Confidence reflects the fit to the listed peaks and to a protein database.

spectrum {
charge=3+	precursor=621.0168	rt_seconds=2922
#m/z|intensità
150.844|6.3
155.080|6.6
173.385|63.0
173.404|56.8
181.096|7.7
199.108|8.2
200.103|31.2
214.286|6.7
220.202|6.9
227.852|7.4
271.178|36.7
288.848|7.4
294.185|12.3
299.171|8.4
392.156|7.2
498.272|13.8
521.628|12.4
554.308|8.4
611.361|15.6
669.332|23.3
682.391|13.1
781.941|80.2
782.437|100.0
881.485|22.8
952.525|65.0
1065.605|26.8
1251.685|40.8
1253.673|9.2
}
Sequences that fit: {"AAGVPTIWIAVLDELHR": "almost certain"}
Modifications: none
Precursor mass error: +1.5 ppm
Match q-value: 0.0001
Protein match: Long-chain-fatty-acid--CoA ligase (FEAC_00250, A0A0D8FY06)
Position in protein: 262-278
Protein's organism: Ferrimicrobium acidiphilum
Precursor neutral mass: 1860.029 Da
Residues whose order the peaks leave open: A1-G3, P5-I7, V11-L12, E14-R17
Fragment ions: 181.096 is int(PT-H2O), 199.108 is int(PT), 200.103 is b3, 271.178 is a4, 299.171 is b4, 498.272 is int(PTIW), 554.308 is y4, 669.332 is y5, 682.391 is int(PTIWIA), 781.941 is y13(2+), 782.437 is y13(2+) isotope, 881.485 is y7, 952.525 is y8, 1065.605 is y9, 1251.685 is y10

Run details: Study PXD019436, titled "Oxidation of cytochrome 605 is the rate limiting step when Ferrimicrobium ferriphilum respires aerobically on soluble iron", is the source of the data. The biological source of the sample is Ferrimicrobium acidiphilum DSM 19497. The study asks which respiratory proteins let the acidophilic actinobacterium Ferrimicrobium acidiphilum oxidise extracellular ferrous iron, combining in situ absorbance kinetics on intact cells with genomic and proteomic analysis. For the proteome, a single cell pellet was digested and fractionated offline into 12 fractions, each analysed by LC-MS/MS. Cells lysed in 1% SDS with sonication, reduced with TCEP, alkylated with iodoacetamide, chloroform-methanol precipitated, trypsin digested, SepPak cleaned, basic reverse phase fractionated into 12 fractions; nano C18 LC on Orbitrap Fusion, DDA HCD. The digesting enzyme was trypsin. Mass spectrometer: Orbitrap Fusion. Fragmentation method: HCD.